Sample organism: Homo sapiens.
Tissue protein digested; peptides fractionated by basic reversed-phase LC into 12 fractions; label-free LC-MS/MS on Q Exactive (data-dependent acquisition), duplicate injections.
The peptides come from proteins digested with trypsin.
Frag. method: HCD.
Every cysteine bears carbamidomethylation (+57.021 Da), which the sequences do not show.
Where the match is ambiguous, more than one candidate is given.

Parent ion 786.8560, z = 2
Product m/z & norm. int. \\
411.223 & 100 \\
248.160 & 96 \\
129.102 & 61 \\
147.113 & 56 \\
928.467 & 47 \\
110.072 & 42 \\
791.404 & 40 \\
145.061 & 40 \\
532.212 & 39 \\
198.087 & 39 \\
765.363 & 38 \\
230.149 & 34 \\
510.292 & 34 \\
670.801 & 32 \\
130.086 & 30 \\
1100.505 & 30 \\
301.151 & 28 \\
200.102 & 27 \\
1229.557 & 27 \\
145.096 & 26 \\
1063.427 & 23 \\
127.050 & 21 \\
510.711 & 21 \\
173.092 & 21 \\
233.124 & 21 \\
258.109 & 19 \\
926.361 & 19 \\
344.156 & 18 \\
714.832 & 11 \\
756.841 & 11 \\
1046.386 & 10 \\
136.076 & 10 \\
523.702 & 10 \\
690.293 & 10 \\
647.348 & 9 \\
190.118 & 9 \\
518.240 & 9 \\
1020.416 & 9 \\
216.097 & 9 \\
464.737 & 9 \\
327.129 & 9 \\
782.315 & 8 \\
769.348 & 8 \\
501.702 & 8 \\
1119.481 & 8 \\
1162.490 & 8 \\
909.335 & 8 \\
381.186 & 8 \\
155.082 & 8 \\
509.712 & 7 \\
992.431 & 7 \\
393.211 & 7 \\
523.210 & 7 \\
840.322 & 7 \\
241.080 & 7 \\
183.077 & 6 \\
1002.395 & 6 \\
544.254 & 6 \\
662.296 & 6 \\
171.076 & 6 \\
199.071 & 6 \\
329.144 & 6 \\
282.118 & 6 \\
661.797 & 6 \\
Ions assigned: 110.072 is imm. H, 129.102 is y1-H2O, 130.086 is y1-NH3, 136.076 is imm. Y, 145.061 is b1, 147.113 is y1, 198.087 is b2-H2O, 200.102 is int AQ, 216.097 is b2, 230.149 is y2-H2O, 248.160 is y2, 258.109 is int QE, 282.118 is int HGS, 327.129 is b3-NH3, 329.144 is int AQE, 344.156 is b3, 381.186 is int GSHV, 393.211 is y3-H2O, 411.223 is y3, 464.737 is y8++, 510.292 is y4, 523.210 is b10-H2O++, 523.702 is b10-NH3++, 532.212 is b10++, 647.348 is y5, 670.801 is y12-NH3++, 714.832 is y13++, 782.315 is b7, 791.404 is y7, 909.335 is b9-NH3, 926.361 is b9, 928.467 is y8, 1046.386 is b10-NH3, 1063.427 is b10, 1100.505 is y10, 1162.490 is b11, 1229.557 is y11
Ranked matches:
1. [Carbamyl]-TAQEGDHGSHVYTK: 99%
Elemental formula: C65H97N21O25; Monoisotopic mass: 1571.6964 Da; Mass error: +0.6 ppm; Matched intensity: 75%; Backbone bonds with an ion: 11 of 13; Organism: Homo sapiens; Precursor neutral mass: 1571.697 Da; Order taken from the database: G5-D6, G8-S9